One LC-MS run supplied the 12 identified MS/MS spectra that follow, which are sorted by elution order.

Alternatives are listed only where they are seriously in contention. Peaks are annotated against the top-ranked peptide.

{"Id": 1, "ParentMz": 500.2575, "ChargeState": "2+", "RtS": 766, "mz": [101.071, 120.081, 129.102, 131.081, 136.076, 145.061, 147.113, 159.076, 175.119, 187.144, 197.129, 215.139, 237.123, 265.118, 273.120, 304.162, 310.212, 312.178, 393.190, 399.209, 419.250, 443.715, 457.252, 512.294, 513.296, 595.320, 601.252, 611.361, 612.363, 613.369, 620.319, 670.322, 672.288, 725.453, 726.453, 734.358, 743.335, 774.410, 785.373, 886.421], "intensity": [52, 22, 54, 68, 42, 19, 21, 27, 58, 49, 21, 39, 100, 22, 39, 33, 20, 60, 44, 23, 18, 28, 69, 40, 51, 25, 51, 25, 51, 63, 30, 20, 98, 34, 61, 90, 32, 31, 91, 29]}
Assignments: 175.119 [y1], 312.178 [y2], 601.252 [y4], 672.288 [y5], 785.373 [y6], 393.190 [y6²⁺], 886.421 [y7], 443.715 [y7²⁺], 215.139 [b2], 197.129 [b2-H2O], 310.212 [b3-H2O], 670.322 [b6-H2O], 187.144 [a2]
Call: LTLAC[+71.0371]DHR
Posterior probability: 90%
Observed mass: 998.500 Da
Looks chimeric with: SGQLVLSHR, 2+, precursor 498.78. Ions: 145.061 [b2], 273.120 [b3], 399.209 [y3], 512.294 [y4], 611.361 [y5]

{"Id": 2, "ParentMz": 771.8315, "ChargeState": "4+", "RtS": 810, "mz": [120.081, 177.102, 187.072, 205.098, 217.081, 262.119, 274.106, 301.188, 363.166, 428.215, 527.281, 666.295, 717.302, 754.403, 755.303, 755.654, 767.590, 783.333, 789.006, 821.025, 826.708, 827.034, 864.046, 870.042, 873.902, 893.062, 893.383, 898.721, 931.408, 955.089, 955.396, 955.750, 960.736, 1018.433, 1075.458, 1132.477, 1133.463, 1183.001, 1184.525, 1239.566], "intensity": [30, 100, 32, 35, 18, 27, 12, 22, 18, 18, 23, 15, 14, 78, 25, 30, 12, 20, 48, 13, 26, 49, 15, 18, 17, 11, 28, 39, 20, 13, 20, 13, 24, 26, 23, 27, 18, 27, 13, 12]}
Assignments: 873.902 [y14²⁺], 931.408 [y15²⁺], 1018.433 [y16²⁺], 1075.458 [y17²⁺], 717.302 [y17³⁺], 1132.477 [y18²⁺], 1183.001 [y19²⁺], 789.006 [y19³⁺], 826.708 [y20³⁺], 898.721 [y22³⁺], 960.736 [y24³⁺], 205.098 [b2], 262.119 [b3], 177.102 [a2], 187.072 [internal GE], 217.081 [internal ES], 274.106 [internal GES], 120.081 [F immonium]
Call: GFGESELTNNC[+71.0371]DSNSKC[+71.0371]SEEEHQKNR
Posterior probability: 90%
Observed mass: 3083.297 Da

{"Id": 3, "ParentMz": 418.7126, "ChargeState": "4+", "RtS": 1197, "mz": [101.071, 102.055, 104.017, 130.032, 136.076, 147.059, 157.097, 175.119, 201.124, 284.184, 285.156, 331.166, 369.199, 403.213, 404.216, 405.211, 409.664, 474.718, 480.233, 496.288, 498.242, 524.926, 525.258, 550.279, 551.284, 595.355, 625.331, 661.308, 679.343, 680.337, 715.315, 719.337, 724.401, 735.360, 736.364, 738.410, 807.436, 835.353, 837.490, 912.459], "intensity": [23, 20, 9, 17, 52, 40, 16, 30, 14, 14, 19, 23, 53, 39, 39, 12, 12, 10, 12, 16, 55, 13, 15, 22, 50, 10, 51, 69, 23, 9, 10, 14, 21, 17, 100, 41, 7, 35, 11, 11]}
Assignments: 175.119 [y1], 369.199 [y3], 498.242 [y4], 661.308 [y5], 835.353 [y6], 474.718 [y7²⁺], 524.926 [y12³⁺], 595.355 [b5], 724.401 [b6], 837.490 [b7], 480.233 [y4-H2O], 409.664 [y6-NH3²⁺], 201.124 [a2], 496.288 [internal ERPL], 102.055 [E immonium], 136.076 [Y immonium], 525.258 [y12³⁺ isotope]
Call: VERPLELC[+71.0371]YEGHR
Posterior probability: 90%
Observed mass: 1670.821 Da
Looks chimeric with: VGQFPMR, 2+, precursor 417.72. Ions: 157.097 [b2], 285.156 [b3], 403.213 [y3], 550.279 [y4], 735.360 [y6]

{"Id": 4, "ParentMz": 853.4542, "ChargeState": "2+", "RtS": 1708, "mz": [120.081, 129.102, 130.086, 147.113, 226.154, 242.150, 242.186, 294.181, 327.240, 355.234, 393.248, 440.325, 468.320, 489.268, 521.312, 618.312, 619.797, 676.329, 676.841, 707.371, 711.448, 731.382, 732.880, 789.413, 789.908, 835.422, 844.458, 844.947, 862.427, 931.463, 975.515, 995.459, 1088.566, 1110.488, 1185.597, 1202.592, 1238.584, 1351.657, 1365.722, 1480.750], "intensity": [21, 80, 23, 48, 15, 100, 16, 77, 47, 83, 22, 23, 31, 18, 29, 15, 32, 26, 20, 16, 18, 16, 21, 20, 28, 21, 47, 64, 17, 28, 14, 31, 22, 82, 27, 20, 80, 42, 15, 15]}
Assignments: 147.113 [y1], 294.181 [y2], 393.248 [y3], 521.312 [y4], 707.371 [y6], 995.459 [y8], 1110.488 [y9], 1238.584 [y10], 619.797 [y10²⁺], 1351.657 [y11], 676.329 [y11²⁺], 732.880 [y12²⁺], 789.413 [y13²⁺], 242.150 [b3], 355.234 [b4], 468.320 [b5], 711.448 [b7], 1185.597 [b11], 129.102 [y1-H2O], 130.086 [y1-NH3], 327.240 [a4], 440.325 [a5], 844.458 [prec-H2O²⁺], 844.947 [prec-NH3²⁺], 242.186 [internal LK], 120.081 [F immonium], 789.908 [y13²⁺ isotope]
Call: AGLLLKDC[+71.0371]NADQVFK
Posterior probability: 90%
Observed mass: 1704.894 Da

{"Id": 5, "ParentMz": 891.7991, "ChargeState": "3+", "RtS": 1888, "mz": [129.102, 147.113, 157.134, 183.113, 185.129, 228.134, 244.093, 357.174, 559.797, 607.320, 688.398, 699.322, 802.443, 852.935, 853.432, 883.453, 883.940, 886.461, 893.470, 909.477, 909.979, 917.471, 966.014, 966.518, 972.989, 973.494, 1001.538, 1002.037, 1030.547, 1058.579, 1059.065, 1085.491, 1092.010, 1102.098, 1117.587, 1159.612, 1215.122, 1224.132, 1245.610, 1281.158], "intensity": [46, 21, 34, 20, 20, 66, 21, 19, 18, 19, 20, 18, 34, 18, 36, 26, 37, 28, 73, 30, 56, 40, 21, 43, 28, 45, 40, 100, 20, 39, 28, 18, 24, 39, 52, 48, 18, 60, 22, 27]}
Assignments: 147.113 [y1], 688.398 [y6], 802.443 [y7], 917.471 [y8], 1030.547 [y9], 1117.587 [y10], 852.935 [y15²⁺], 909.477 [y16²⁺], 966.014 [y17²⁺], 1001.538 [y18²⁺], 228.134 [b2], 357.174 [b3], 129.102 [y1-H2O], 607.320 [y11-NH3²⁺], 1215.122 [y22-NH3²⁺], 853.432 [y15²⁺ isotope], 909.979 [y16²⁺ isotope], 966.518 [y17²⁺ isotope]
Call: LNEDSIAILKDC[+71.0371]GISIDNGKDQLK
Posterior probability: 90%
Observed mass: 2672.375 Da

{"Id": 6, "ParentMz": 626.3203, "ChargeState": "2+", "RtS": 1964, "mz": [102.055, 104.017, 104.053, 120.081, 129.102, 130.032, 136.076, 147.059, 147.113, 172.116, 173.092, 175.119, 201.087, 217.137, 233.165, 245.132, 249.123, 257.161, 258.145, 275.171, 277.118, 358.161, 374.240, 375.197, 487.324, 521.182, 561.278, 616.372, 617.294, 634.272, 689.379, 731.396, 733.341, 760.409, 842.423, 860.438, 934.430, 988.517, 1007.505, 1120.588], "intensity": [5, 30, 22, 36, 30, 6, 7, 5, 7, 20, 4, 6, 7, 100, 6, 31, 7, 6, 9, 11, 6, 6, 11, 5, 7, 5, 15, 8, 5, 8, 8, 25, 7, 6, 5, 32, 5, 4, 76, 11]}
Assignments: 147.113 [y1], 275.171 [y2], 374.240 [y3], 487.324 [y4], 616.372 [y5], 731.396 [y6], 860.438 [y7], 1007.505 [y8], 1120.588 [y9], 245.132 [b2], 129.102 [y1-H2O], 257.161 [y2-H2O], 258.145 [y2-NH3], 842.423 [y7-H2O], 217.137 [a2], 249.123 [internal FE-CO], 277.118 [internal FE], 358.161 [internal DEL], 102.055 [E immonium], 104.053 [M immonium], 120.081 [F immonium]
Call: MLFEDELVQK
Posterior probability: 99%
Mass error: +3.5 ppm
Intensity explained: 74%
Bonds covered: 9 of 9
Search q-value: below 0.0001
Observed mass: 1250.626 Da

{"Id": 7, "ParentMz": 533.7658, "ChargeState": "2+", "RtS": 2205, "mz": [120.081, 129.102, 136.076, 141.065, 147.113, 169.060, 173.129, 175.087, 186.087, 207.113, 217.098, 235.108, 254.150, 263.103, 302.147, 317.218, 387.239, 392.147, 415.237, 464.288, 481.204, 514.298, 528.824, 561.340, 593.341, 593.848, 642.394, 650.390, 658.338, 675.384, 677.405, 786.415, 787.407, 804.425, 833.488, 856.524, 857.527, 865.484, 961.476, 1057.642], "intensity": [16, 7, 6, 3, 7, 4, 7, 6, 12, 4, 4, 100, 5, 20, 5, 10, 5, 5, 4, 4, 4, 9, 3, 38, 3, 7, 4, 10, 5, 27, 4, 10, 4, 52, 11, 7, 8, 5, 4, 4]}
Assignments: 147.113 [y1], 317.218 [y3], 464.288 [y4], 561.340 [y5], 675.384 [y6], 804.425 [y7], 263.103 [b2], 392.147 [b3], 129.102 [y1-H2O], 786.415 [y7-H2O], 235.108 [a2], 415.237 [internal PFGI], 120.081 [F immonium]
Call: DFENPFGIK
Posterior probability: 99%
Mass error: +3.7 ppm
Intensity explained: 66%
Bonds covered: 6 of 8
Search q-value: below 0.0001
Observed mass: 1065.517 Da

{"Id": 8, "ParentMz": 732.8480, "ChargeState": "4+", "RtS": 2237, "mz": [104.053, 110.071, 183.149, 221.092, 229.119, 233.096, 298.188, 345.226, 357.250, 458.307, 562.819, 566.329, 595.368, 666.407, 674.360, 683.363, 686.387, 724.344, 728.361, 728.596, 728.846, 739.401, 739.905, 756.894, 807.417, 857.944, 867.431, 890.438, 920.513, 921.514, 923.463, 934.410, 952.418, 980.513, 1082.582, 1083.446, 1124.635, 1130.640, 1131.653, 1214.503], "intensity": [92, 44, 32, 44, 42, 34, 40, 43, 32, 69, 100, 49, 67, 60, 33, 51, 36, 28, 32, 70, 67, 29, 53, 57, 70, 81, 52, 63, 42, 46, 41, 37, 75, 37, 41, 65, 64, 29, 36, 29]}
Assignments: 345.226 [y3], 458.307 [y4], 595.368 [y5], 298.188 [y5²⁺], 666.407 [y6], 1082.582 [y10], 756.894 [y14²⁺], 807.417 [y15²⁺], 857.944 [y16²⁺], 923.463 [y17²⁺], 952.418 [b8], 1214.503 [b10], 934.410 [b8-H2O], 233.096 [a2], 728.596 [prec-NH3⁴⁺], 104.053 [M immonium], 110.071 [H immonium], 728.846 [prec-NH3⁴⁺ isotope]
Call: EMSYRDGLMMTTGMNKGDMIAHILGR
Posterior probability: 90%
Mass error: +1.5 ppm
Intensity explained: 51%
Bonds covered: 10 of 25
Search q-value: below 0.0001
Observed mass: 2927.363 Da

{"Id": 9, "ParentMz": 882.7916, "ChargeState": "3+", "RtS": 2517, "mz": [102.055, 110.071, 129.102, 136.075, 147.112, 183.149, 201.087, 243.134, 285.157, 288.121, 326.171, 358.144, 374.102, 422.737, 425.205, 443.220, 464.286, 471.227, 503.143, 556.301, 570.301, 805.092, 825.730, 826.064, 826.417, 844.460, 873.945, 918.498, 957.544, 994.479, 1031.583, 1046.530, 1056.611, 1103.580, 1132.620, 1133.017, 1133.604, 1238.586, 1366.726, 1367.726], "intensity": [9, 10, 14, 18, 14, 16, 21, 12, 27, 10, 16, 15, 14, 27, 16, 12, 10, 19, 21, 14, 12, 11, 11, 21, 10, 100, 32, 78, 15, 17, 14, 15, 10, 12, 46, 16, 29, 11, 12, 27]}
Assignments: 147.112 [y1], 844.460 [y7], 422.737 [y7²⁺], 957.544 [y8], 1056.611 [y9], 201.087 [b2], 443.220 [b4], 556.301 [b5], 129.102 [y1-H2O], 425.205 [b4-H2O], 102.055 [a1], 288.121 [internal TGE], 358.144 [internal PME], 471.227 [internal IPME], 570.301 [internal PMELV], 110.071 [H immonium], 136.075 [Y immonium]
Call: EALELFATHYQTGEVIPMELVQK
Posterior probability: 90%
Mass error: +4.5 ppm
Intensity explained: 41%
Bonds covered: 7 of 22
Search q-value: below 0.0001
Observed mass: 2645.353 Da

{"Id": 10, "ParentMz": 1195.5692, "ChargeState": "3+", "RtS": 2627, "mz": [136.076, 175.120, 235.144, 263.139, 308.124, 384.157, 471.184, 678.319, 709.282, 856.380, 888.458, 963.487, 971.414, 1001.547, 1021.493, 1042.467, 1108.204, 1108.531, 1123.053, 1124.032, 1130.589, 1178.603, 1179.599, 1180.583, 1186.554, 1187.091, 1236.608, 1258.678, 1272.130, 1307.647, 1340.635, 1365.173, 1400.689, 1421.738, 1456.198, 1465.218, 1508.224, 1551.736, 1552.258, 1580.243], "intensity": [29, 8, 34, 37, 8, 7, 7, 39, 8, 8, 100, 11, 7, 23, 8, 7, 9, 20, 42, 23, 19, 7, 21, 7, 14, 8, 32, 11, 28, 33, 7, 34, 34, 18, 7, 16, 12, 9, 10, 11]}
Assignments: 175.120 [y1], 678.319 [y5], 888.458 [y7], 1001.547 [y8], 1130.589 [y9], 1258.678 [y10], 1421.738 [y11], 963.487 [y15²⁺], 1123.053 [y18²⁺], 1179.599 [y19²⁺], 1236.608 [y20²⁺], 1272.130 [y21²⁺], 1307.647 [y22²⁺], 1365.173 [y23²⁺], 1400.689 [y24²⁺], 1508.224 [y26²⁺], 1551.736 [y27²⁺], 1580.243 [y28²⁺], 263.139 [b2], 856.380 [b8], 971.414 [b9], 1042.467 [b10], 1340.635 [b13], 1456.198 [y25-NH3²⁺], 235.144 [a2], 308.124 [internal YGS], 384.157 [internal YYG], 136.076 [Y immonium]
Call: VYYGSSQADAANIGFDDEFIYKEIPLPYNER
Posterior probability: 99%
Mass error: +2.1 ppm
Intensity explained: 82%
Bonds covered: 19 of 30
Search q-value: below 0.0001
Observed mass: 3583.686 Da

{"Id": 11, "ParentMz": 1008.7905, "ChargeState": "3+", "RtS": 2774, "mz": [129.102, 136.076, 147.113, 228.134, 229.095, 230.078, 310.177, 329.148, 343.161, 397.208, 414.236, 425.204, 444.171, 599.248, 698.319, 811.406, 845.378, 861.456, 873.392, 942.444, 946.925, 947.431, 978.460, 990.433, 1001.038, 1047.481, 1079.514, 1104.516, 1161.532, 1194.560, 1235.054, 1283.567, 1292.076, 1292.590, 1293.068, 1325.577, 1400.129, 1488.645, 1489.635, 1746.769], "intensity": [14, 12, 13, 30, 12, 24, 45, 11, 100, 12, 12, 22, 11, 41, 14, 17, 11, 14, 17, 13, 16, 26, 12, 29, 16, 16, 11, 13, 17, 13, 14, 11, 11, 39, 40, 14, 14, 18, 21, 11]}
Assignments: 147.113 [y1], 310.177 [y2], 425.204 [y3], 599.248 [y4], 698.319 [y5], 811.406 [y6], 942.444 [y7], 1079.514 [y8], 1325.577 [y10], 1488.645 [y11], 873.392 [y14²⁺], 946.925 [y15²⁺], 990.433 [y16²⁺], 1292.076 [y21²⁺], 228.134 [b2], 343.161 [b3], 129.102 [y1-H2O], 1283.567 [y21-NH3²⁺], 229.095 [internal NN], 230.078 [internal ND], 329.148 [internal NDV], 444.171 [internal NDVD], 136.076 [Y immonium], 947.431 [y15²⁺ isotope], 1489.635 [y11 isotope]
Call: INDVDFNNLSFGSIYMDHMLVC[+71.0371]DYK
Posterior probability: 90%
Observed mass: 3023.350 Da

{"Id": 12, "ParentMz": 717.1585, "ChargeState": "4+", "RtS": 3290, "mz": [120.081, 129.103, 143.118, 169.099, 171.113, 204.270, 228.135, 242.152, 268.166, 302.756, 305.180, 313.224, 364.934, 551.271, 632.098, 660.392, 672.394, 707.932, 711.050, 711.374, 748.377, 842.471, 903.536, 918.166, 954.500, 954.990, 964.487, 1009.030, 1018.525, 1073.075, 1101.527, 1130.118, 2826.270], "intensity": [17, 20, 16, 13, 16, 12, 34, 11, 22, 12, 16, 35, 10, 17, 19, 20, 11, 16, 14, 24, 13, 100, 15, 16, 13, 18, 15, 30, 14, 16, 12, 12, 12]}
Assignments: 305.180 [y3], 964.487 [y9], 1101.527 [y10], 551.271 [y10²⁺], 1009.030 [y18²⁺], 1073.075 [y19²⁺], 842.471 [y23³⁺], 918.166 [y26³⁺], 171.113 [b2], 228.135 [b3], 129.103 [y1-H2O], 143.118 [a2], 169.099 [internal PA], 268.166 [internal GIP]
Call: IGGIPAVLKYLLENGLLHGDC[+71.0371]LTVTGK
Posterior probability: 90%
Observed mass: 2864.605 Da

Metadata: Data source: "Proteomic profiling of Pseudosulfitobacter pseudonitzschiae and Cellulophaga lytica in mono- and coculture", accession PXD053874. Organisms in this study: Cellulophaga lytica and Pseudosulfitobacter pseudonitzschiae. Experimental condition: material: cells from agar colonies; medium: RMAR agar (1.2% agar). Digestion protease: trypsin. Acquisition: HCD on Orbitrap Exploris 480.